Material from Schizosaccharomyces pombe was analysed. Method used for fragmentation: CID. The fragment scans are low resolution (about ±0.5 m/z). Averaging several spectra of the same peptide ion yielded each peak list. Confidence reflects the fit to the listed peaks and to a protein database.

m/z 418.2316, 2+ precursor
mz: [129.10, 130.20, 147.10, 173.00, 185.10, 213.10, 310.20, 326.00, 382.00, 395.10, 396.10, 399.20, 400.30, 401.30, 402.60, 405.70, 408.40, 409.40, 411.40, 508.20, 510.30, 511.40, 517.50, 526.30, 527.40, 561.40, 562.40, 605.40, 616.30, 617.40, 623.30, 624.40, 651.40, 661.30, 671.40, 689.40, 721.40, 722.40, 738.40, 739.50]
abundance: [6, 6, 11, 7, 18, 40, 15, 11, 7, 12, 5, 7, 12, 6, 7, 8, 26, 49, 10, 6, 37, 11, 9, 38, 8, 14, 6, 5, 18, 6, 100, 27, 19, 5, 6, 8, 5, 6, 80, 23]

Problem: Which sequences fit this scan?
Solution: PDLSLYK
Confidence: 0.99
Other contenders: none in contention

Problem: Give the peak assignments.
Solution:
| m/z | ion |
|---|---|
| 147.10 | y1 |
| 310.20 | y2 |
| 510.30 | y4 |
| 623.30 | y5 |
| 738.40 | y6 |
| 213.10 | b2 |
| 526.30 | b5 |
| 689.40 | b6 |
| 129.10 | y1-H2O |
| 605.40 | y5-H2O |
| 721.40 | y6-NH3 |
| 395.10 | b4-H2O |
| 508.20 | b5-H2O |
| 671.40 | b6-H2O |
| 185.10 | a2 |
| 661.30 | a6 |
| 409.40 | precursor-H2O++ |
| 511.40 | y4 13C |
| 527.40 | b5 13C |
| 624.40 | y5 13C |
| 739.50 | y6 13C |